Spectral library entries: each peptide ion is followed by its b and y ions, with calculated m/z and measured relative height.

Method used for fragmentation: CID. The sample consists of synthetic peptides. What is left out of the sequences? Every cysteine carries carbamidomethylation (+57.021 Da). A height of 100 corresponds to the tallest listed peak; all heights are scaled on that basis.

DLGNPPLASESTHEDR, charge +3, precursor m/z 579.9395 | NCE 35
175.119 1 y1
229.118 8 b2
278.627 1 y4++
286.140 2 b3
290.146 1 y2
400.183 15 b4
419.188 1 y3
437.188 1 y7++
480.704 1 y8++
497.235 1 b5
516.223 1 y9++
556.247 1 y4
572.765 1 y10++
594.288 1 b6
621.291 3 y11++
657.295 1 y5
669.818 100 y12++
707.372 1 b7
724.836 1 b14++
726.839 11 y13++
744.327 1 y6
755.350 68 y14++
778.409 1 b8
873.370 1 y7
994.484 1 b10
1031.439 1 y9
1182.564 1 b12

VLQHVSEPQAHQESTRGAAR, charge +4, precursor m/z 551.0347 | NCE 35
159.100 1 y3++
175.119 1 y1
211.126 1 y6+++
213.160 3 b2
240.137 1 y7+++
246.156 1 y2
289.176 1 b5++
316.185 1 y6++
317.193 1 y3
332.692 1 b6++
341.218 4 b3
359.701 10 y7++
371.523 9 y10+++
374.215 2 y4
395.202 4 y11+++
397.214 1 b7++
409.547 1 b11+++
424.223 5 y8++
445.740 2 b8++
452.234 1 b12+++
470.240 100 y13+++
478.277 7 b4
488.252 11 y9++
495.248 3 b13+++
509.769 3 b9++
513.254 2 y14+++
524.258 4 b14+++
530.316 3 y5
542.264 27 y15+++
545.288 11 b10++
556.781 4 y10++
557.941 2 b15+++
575.287 27 y16+++
577.346 12 b5
592.300 21 y11++
609.975 2 b16+++
620.974 48 y17+++
656.329 5 y12++
663.660 4 y18+++
664.378 2 b6
676.340 2 b19+++
677.847 2 b12++
701.354 4 y19+++
704.856 19 y13++
718.395 1 y7
742.368 4 b13++
769.377 2 y14++
793.420 16 b7
812.893 16 y15++
847.438 1 y8
890.473 1 b8
914.458 1 b16++
975.497 1 y9
1018.532 1 b9
1089.569 1 b10

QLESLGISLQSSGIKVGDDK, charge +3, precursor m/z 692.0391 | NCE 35
242.150 1 b2
262.140 12 y2
267.132 1 y5++
331.179 1 y6++
371.193 1 b3
377.167 1 y3
387.721 1 y7++
416.232 1 y8++
434.188 2 y4
458.225 1 b4
459.748 2 y9++
503.264 3 y10++
533.257 3 y5
567.293 4 y11++
571.309 2 b5
623.836 7 y12++
628.330 1 b6
661.352 2 y6
667.352 26 y13++
723.894 12 y14++
741.414 1 b7
752.404 100 y15++
771.430 1 b15++
774.436 1 y7
808.946 11 y16++
828.446 1 b8
831.457 3 y8
849.475 1 b17++
852.462 21 y17++
906.989 4 b18++
916.984 33 y18++
918.489 3 y9
964.502 3 b19++
973.526 2 y19++
1005.521 3 y10
1069.589 1 b10
1133.580 1 y11
1156.621 1 b11
1243.653 1 b12
1246.664 1 y12
1300.674 1 b13
1333.696 1 y13
1413.758 1 b14

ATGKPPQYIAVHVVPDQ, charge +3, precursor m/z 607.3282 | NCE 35
228.134 1 b5++
230.114 1 b3
262.103 1 y2
359.156 24 y3
397.214 1 y7++
422.222 1 b8++
458.225 1 y4
478.764 1 b9++
489.274 1 y9++
514.282 1 b10++
557.293 1 y5
632.346 1 b12++
680.373 1 b7
681.880 1 b13++
683.362 1 y12++
694.352 1 y6
731.414 100 b14++
731.888 100 y13++
779.941 1 b15++
793.420 1 y7
795.936 1 y14++
824.446 1 y15++
837.454 4 b16++
843.436 1 b8
864.457 1 y8
874.970 1 y16++
956.520 1 b9
977.541 1 y9

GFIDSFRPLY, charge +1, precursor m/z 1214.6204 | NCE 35
392.218 3 y3
433.208 1 b4
520.240 1 b5
548.319 2 y4
667.309 2 b6
695.388 3 y5
782.420 100 y6
823.410 34 b7
897.446 3 y7
920.462 2 b8
1010.531 1 y8
1033.547 15 b9
1157.599 1 y9

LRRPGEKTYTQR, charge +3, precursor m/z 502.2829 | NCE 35
152.092 1 y2++
175.119 17 y1
213.650 8 b3++
262.177 1 b4++
270.192 4 b2
284.148 4 y4++
290.688 8 b5++
303.178 5 y2
334.672 2 y5++
355.209 34 b6++
398.719 8 y6++
404.225 19 y3
419.256 21 b7++
426.294 8 b3
469.780 7 b8++
523.346 2 b4
540.278 14 y9++
551.312 7 b9++
567.289 34 y4
580.368 4 b5
601.836 10 b10++
618.328 25 y10++
665.865 100 b11++
668.336 43 y5
696.379 1 y11++
709.410 3 b6
796.431 23 y6
837.505 1 b7
925.474 1 y7
938.553 1 b8
982.495 1 y8
1079.548 6 y9

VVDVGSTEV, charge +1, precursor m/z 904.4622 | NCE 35
314.171 4 b3
348.177 1 y3
413.239 5 b4
435.209 1 y4
470.261 11 b5
492.230 8 y5
557.293 9 b6
591.298 18 y6
658.341 21 b7
706.325 18 y7
787.383 100 b8
805.394 1 y8

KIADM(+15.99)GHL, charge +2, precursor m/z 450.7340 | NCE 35
132.102 1 y1
237.112 1 y4++
242.186 7 b2
269.161 6 y2
294.626 1 y5++
313.223 4 b3
326.182 3 y3
330.145 1 y6++
385.187 100 b7++
386.687 3 y7++
428.250 54 b4
473.218 42 y4
575.286 1 b5
588.245 11 y5
632.307 4 b6
659.282 61 y6
769.366 9 b7
772.366 45 y7

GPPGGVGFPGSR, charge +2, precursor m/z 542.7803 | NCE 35
155.081 2 b2
175.119 1 y1
252.134 4 b3
262.151 1 y2
309.156 5 b4
319.172 2 y3
360.195 1 y7++
366.177 7 b5
388.706 1 y8++
416.225 41 y4
417.217 7 y9++
465.246 77 b6
465.743 77 y10++
514.270 12 y11++
522.267 10 b7
563.294 12 y5
620.315 56 y6
669.336 22 b8
719.383 11 y7
766.388 1 b9
776.405 12 y8
823.410 1 b10
833.426 18 y9
910.442 1 b11
930.479 100 y10

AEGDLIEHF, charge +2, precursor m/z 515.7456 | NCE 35
166.086 8 y1
201.087 30 b2
258.108 5 b3
273.140 1 y4++
303.145 9 y2
373.135 10 b4
387.195 2 y6++
415.706 2 y7++
432.188 39 y3
433.206 15 b8++
480.227 7 y8++
486.219 18 b5
545.272 33 y4
599.304 12 b6
658.356 19 y5
728.346 4 b7
773.383 7 y6
830.404 100 y7
865.405 12 b8
959.447 1 y8

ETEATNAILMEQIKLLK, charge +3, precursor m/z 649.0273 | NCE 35
231.098 1 b2
251.192 1 y4++
260.197 1 y2
307.734 1 y5++
360.140 1 b3
371.763 1 y6++
373.281 1 y3
431.177 1 b4
436.284 2 y7++
501.376 1 y4
501.804 4 y8++
532.225 1 b5
558.346 5 y9++
614.888 8 y10++
707.429 46 y12++
717.305 1 b7
742.519 1 y6
757.952 100 y13++
793.471 48 y14++
830.389 1 b8
843.443 1 b15++
857.992 19 y15++
871.561 1 y7
899.985 1 b16++
908.516 1 y16++
943.473 1 b9
1002.602 1 y8
1203.556 1 b11
1331.615 1 b12

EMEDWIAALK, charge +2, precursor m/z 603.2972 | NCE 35
258.181 1 y5++
260.197 41 y2
261.090 16 b2
331.234 50 y3
351.221 1 y6++
390.133 7 b3
402.271 100 y4
408.734 3 y7++
473.256 15 y8++
505.160 5 b4
515.355 85 y5
538.776 7 y9++
691.239 5 b5
701.434 30 y6
804.323 6 b6
816.461 31 y7
875.360 6 b7
945.504 31 y8
946.398 19 b8
1059.482 8 b9
1076.544 4 y9

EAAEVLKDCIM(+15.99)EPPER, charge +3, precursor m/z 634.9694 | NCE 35
201.087 6 b2
201.111 6 y3++
249.637 6 y4++
272.124 2 b3
304.162 1 y2
314.158 1 y5++
371.211 2 b7++
387.676 9 y6++
401.167 6 b4
401.214 6 y3
444.218 4 y7++
498.267 39 y4
500.235 9 b5
508.740 2 b9++
524.234 3 y8++
565.282 3 b10++
581.747 6 y9++
613.319 12 b6
627.310 24 y5
638.799 1 b11++
645.794 38 y10++
702.336 100 y11++
703.321 27 b12++
741.414 1 b7
751.847 57 b13++
751.871 57 y12++
774.345 27 y6
800.373 1 b14++
816.392 19 y13++
851.911 25 y14++
856.441 3 b8
864.895 2 b15++
887.429 2 y7
1016.472 1 b9
1047.460 1 y8
1129.556 1 b10
1162.487 1 y9
1276.591 1 b11
1405.634 1 b12